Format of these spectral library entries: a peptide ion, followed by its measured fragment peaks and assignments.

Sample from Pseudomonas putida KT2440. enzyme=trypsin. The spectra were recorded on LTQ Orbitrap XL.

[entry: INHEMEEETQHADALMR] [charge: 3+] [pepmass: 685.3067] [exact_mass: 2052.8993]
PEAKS
175.1187, 18 <y1>
267.1088, 12 <internal-HE>
365.1921, 19 <b3>
407.2052, 38 <y7(2+)>
490.2809, 23 <y4>
571.2330, 100
605.3080, 31 <y5>
609.5972, 76 <y15(3+)>
647.6099, 16 <y16(3+)>
676.3408, 65 <y6>
679.6335, 24 <parent-NH3(3+)>
780.8419, 27 <y13(2+)>
813.4019, 46 <y7>
845.3632, 31 <y14(2+)>
913.8878, 6 <y15(2+)>
916.3535, 21
Match probability: 99%